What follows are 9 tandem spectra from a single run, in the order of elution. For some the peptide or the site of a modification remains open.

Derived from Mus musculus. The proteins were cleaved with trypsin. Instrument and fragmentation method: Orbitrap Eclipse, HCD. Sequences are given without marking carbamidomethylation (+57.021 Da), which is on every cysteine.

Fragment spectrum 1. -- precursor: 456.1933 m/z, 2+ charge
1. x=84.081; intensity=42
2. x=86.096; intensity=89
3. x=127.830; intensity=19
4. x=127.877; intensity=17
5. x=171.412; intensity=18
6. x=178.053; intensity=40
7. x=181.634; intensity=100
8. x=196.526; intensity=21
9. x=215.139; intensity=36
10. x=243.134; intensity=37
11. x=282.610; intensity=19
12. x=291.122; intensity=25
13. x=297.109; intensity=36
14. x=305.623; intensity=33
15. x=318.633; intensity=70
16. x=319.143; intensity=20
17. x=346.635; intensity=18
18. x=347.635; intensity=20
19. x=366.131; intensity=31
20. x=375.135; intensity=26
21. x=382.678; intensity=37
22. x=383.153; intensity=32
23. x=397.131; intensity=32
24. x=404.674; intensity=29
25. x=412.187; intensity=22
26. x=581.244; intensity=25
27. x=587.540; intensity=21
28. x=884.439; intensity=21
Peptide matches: not identified

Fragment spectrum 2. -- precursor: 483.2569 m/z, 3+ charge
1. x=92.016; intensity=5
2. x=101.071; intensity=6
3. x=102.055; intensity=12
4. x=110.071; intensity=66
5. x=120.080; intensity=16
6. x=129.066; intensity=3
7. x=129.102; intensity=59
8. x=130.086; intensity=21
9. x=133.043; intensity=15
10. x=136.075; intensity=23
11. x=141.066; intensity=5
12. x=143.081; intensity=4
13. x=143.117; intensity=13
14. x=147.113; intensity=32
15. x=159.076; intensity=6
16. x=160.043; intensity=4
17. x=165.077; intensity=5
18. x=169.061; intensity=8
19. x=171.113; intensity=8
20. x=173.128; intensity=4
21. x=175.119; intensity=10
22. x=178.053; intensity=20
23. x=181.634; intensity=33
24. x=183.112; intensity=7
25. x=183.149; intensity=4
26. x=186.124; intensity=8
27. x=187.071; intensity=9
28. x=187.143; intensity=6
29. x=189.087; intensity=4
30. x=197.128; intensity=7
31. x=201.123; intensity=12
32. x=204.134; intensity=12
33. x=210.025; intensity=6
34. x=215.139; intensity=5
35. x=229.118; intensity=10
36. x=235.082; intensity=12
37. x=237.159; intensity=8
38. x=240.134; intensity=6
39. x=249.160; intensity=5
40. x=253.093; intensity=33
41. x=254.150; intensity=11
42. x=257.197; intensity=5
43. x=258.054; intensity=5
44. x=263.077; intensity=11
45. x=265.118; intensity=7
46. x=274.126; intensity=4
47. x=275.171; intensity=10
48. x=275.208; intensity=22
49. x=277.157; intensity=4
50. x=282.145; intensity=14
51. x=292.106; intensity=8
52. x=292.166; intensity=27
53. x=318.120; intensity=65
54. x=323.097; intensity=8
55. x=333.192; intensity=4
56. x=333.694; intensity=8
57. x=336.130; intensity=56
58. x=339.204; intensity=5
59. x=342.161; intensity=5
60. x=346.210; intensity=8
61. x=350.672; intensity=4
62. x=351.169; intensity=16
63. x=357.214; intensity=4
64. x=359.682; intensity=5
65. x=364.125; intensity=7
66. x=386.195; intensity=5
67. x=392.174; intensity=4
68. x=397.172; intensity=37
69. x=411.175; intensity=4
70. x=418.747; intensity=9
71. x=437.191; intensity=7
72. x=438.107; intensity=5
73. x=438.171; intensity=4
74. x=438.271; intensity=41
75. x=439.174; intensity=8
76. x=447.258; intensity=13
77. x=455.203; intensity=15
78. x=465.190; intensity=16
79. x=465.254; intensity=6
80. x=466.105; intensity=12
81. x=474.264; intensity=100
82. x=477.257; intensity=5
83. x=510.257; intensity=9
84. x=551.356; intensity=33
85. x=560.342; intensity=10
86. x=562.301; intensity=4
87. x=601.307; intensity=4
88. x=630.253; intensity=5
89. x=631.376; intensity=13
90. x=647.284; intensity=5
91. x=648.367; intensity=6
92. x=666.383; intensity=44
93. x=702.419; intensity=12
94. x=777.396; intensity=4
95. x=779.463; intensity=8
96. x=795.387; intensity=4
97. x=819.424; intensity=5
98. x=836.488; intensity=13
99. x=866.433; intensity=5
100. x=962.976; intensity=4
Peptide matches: {"QM[+15.9949]KNEVAALTAAGK": "high, 90%"}
Bonds covered: 9 of 13
Peak labels: 147.113 (y1+); 204.134 (y2+); 275.171 (y3+); 346.210 (y4+); 447.258 (y5+); 560.342 (y6+); 631.376 (y7+); 702.419 (y8+); 647.284 (b5+); 129.102 (y1-H2O+); 130.086 (y1-NH3+); 186.124 (y2-H2O+); 630.253 (b5-NH3+); 101.071 (a1+); 477.257 (precursor-H2O+++); 102.055 (Imm-E)

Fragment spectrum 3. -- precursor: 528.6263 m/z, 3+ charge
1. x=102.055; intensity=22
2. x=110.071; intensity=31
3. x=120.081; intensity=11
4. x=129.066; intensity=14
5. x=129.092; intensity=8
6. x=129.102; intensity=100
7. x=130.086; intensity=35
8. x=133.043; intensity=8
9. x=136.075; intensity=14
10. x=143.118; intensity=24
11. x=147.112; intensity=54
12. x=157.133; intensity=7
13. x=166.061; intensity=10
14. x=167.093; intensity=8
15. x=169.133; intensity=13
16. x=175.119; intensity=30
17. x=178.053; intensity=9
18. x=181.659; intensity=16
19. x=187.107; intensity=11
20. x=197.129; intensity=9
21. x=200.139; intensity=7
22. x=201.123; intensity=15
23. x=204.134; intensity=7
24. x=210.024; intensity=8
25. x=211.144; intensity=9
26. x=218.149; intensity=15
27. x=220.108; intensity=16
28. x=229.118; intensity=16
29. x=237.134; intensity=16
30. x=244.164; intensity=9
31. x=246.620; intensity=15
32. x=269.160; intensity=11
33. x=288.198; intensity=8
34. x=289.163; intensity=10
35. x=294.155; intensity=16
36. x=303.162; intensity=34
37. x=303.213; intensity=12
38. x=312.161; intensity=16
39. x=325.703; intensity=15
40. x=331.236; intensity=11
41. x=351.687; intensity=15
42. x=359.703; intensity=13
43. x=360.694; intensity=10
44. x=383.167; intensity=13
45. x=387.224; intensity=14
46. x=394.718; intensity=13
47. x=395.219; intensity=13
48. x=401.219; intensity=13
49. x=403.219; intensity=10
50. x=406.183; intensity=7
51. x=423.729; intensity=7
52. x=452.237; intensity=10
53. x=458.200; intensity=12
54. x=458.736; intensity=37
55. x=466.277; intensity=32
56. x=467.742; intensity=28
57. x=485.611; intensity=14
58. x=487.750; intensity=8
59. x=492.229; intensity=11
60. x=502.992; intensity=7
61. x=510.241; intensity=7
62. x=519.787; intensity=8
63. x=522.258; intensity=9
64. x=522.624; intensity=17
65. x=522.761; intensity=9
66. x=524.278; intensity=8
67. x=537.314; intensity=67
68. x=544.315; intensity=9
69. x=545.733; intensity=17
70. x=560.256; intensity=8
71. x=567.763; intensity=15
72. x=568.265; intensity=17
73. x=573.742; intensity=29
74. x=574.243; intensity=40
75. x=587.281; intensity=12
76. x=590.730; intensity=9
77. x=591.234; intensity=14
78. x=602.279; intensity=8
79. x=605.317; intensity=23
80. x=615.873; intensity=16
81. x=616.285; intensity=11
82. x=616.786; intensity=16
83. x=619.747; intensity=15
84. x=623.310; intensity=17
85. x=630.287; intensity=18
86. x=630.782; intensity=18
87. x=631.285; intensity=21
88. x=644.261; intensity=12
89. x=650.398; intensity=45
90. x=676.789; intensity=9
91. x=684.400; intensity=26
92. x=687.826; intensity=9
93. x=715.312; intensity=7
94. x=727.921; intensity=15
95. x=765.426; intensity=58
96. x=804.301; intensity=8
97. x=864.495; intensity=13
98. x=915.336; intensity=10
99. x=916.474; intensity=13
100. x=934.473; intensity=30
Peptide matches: not identified

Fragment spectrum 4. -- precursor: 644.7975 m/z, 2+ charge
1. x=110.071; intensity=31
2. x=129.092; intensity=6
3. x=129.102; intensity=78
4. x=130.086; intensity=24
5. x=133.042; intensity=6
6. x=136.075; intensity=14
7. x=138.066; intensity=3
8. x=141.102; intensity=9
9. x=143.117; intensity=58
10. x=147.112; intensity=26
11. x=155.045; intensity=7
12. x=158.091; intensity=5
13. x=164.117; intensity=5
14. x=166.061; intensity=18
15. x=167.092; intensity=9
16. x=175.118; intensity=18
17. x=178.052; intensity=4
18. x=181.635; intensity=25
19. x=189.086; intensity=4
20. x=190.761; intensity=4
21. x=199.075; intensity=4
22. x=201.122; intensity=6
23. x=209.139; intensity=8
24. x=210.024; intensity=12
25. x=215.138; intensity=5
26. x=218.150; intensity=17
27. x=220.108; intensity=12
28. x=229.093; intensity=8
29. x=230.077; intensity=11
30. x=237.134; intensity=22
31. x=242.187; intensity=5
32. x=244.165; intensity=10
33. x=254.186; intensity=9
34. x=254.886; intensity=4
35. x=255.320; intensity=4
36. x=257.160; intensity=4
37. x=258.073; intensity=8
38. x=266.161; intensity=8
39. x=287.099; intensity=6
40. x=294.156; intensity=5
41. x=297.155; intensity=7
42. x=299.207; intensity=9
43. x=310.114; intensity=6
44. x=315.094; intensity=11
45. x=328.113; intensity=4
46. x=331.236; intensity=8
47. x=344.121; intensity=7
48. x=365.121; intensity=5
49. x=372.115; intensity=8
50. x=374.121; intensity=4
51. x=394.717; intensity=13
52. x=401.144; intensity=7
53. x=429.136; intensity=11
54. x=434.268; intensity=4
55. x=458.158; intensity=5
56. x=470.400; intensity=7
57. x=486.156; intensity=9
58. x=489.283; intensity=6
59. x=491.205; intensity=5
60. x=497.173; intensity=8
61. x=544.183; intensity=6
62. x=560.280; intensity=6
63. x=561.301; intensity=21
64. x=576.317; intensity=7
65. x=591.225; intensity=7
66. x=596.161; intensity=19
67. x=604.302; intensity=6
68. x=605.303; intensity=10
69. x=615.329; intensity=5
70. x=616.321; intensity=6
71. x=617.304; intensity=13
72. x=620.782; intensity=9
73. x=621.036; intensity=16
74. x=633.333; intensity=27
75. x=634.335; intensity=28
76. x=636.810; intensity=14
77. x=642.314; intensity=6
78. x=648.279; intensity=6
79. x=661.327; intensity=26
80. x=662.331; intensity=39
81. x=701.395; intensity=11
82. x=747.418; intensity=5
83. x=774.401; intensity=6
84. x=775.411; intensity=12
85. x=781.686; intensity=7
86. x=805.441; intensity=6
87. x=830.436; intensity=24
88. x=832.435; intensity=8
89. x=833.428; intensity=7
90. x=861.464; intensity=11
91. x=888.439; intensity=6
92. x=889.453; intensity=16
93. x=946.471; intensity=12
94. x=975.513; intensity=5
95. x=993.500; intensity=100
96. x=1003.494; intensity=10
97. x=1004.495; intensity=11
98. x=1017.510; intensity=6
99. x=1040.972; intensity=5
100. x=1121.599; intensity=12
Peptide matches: no peptide assigned

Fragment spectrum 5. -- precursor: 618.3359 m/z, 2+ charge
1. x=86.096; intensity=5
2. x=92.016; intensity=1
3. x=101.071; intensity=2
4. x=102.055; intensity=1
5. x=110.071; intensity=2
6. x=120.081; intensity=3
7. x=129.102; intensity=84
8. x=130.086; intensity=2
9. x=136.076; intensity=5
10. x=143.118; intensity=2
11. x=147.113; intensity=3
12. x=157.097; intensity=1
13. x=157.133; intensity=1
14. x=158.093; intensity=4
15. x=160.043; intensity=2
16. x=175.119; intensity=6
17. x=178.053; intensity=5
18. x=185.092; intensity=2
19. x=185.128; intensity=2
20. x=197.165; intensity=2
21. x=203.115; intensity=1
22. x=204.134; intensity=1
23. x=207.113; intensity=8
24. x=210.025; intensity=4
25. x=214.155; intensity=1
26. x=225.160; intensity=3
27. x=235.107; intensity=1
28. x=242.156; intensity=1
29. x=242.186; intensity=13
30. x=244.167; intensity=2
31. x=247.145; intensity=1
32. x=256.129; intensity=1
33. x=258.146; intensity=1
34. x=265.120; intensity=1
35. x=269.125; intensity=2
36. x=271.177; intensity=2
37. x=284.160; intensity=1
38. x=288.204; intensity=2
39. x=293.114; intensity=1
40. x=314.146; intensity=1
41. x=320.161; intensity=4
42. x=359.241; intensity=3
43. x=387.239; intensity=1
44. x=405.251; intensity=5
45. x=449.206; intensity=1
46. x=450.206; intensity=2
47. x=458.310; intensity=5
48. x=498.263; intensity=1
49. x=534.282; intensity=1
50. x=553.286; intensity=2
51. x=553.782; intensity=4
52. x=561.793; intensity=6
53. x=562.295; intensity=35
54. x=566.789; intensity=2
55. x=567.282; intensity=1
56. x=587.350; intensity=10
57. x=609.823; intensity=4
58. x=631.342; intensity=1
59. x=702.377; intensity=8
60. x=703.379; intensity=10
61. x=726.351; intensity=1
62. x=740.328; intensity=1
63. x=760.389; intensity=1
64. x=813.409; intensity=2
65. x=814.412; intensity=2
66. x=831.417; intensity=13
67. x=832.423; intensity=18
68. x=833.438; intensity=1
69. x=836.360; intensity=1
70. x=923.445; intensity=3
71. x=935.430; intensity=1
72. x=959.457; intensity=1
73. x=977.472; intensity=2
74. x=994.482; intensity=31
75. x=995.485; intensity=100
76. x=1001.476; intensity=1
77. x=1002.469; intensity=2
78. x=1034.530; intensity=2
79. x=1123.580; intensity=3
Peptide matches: unknown

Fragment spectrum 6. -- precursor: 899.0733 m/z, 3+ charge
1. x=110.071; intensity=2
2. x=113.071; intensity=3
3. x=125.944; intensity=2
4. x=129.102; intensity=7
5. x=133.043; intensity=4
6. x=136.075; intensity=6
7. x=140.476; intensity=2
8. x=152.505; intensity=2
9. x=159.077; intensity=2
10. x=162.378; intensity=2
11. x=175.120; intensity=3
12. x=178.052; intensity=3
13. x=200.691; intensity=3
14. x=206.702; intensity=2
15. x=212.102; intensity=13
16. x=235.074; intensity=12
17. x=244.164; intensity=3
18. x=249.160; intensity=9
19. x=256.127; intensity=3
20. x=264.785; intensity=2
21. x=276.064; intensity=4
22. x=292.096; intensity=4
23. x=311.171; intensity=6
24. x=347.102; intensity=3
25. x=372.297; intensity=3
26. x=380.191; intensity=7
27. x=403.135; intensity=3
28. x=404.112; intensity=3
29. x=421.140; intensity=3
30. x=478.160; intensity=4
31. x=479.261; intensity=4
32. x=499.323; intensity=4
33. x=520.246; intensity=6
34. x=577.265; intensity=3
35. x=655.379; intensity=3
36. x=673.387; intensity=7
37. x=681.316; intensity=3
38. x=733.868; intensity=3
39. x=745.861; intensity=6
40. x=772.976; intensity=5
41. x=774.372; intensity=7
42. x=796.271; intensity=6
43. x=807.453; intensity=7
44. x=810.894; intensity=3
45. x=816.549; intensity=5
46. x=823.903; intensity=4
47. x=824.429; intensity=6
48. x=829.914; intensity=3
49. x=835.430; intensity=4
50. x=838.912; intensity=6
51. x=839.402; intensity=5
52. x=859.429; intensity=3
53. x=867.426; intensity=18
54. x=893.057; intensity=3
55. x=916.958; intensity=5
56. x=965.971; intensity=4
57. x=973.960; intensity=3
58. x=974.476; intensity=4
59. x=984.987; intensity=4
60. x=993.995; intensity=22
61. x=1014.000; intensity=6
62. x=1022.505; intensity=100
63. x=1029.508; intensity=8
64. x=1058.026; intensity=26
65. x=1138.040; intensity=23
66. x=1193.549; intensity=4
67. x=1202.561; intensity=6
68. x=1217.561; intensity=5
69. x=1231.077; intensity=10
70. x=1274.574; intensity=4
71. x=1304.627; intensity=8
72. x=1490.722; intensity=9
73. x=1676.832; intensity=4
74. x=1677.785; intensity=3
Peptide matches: no peptide assigned

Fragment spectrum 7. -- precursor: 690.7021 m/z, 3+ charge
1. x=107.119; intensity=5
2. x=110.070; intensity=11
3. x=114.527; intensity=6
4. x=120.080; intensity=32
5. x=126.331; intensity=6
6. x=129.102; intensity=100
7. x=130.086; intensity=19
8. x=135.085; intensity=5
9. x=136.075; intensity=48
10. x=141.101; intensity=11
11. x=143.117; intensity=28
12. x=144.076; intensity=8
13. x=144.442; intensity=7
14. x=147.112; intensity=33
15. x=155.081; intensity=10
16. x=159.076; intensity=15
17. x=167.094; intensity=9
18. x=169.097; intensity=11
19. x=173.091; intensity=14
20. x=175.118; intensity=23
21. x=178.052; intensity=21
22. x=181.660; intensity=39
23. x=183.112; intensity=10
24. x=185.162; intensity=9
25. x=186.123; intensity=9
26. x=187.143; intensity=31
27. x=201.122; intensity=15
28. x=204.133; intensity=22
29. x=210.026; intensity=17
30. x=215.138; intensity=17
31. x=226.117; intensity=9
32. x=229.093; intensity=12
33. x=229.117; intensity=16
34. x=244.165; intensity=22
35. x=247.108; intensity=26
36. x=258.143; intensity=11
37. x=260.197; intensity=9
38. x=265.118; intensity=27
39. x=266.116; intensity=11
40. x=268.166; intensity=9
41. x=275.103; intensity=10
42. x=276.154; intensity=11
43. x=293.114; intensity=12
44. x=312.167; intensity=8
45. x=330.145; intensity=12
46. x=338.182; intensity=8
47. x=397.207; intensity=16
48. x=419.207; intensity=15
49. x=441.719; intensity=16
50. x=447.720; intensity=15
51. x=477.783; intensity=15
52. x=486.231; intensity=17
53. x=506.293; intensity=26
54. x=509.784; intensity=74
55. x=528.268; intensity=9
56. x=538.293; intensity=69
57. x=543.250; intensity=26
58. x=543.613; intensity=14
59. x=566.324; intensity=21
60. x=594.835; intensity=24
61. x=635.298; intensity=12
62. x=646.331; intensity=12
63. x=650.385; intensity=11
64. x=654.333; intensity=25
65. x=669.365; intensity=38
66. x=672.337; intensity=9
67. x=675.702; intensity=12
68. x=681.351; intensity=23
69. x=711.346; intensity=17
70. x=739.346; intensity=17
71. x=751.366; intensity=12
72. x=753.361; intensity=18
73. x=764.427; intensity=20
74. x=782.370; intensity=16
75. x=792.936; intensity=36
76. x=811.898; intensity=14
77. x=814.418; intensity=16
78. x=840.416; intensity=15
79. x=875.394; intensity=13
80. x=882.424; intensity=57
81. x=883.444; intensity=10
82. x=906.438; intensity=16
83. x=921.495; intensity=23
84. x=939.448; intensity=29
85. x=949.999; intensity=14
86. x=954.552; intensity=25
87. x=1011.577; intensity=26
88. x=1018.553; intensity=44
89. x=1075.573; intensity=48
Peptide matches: none found

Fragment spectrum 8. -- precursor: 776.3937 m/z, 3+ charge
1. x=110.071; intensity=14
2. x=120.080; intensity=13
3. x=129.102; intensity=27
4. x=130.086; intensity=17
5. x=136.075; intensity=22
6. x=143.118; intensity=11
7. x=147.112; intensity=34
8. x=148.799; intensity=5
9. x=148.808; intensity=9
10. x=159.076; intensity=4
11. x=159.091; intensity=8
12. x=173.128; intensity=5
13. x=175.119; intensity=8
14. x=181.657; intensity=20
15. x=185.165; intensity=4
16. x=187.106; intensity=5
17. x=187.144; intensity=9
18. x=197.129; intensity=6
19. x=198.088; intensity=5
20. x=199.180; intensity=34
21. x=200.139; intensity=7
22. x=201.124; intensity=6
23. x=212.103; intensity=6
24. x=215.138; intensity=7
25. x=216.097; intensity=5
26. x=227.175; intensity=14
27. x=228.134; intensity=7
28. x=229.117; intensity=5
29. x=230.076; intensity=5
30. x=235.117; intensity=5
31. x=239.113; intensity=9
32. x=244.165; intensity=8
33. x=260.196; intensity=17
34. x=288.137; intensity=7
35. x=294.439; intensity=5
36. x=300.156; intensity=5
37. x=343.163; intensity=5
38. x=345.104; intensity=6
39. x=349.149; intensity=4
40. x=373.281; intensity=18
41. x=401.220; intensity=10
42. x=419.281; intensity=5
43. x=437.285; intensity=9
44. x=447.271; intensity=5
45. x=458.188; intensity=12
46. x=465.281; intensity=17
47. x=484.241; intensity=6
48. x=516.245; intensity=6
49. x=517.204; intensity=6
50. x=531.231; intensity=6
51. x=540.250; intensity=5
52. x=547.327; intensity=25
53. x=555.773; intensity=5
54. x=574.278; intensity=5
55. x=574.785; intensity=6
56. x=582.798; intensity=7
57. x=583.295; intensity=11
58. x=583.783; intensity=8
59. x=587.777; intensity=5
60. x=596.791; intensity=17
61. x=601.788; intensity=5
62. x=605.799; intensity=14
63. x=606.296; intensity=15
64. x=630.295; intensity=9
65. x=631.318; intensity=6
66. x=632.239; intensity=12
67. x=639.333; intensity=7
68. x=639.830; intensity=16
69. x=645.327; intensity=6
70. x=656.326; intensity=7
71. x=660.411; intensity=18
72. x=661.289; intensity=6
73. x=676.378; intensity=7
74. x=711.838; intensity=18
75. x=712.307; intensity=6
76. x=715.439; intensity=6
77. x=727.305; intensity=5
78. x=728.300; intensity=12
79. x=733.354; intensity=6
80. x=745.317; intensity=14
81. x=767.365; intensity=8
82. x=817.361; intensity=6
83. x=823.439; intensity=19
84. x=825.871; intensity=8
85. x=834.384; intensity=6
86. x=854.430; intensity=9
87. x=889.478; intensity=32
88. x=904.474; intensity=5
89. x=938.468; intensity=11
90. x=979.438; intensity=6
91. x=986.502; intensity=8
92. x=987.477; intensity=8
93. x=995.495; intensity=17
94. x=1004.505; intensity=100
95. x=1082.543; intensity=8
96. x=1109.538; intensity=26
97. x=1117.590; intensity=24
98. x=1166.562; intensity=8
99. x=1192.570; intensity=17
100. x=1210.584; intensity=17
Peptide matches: {"KPCAAEPALGAGSLTAEPTDSRK": "moderate, 75%"}
Peak labels: 147.112 (y1+); 1004.505 (y9+); 1117.590 (y10+); 631.318 (y12++); 229.117 (b4++); 938.468 (b9+); 995.495 (b10+); 1210.584 (b13+); 605.799 (b13++); 129.102 (y1-H2O+); 130.086 (y1-NH3+); 986.502 (y9-H2O+); 987.477 (y9-NH3+); 1192.570 (b13-H2O+); 596.791 (b13-H2O++); 198.088 (internal AGS-H2O); 216.097 (internal AGS); 606.296 (b13++ M+1)

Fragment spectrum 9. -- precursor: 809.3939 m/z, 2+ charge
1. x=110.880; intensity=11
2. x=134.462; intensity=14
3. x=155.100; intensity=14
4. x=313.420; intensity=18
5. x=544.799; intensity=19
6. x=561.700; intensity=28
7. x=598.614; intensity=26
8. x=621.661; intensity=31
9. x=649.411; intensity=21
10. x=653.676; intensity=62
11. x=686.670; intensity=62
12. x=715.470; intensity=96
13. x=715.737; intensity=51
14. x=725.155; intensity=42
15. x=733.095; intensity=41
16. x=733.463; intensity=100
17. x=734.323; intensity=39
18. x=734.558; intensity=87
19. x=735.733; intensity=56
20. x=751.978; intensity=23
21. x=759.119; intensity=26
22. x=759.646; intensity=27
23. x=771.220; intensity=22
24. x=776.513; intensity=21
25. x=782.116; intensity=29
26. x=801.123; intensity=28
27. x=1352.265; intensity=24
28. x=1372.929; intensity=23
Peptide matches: no peptide assigned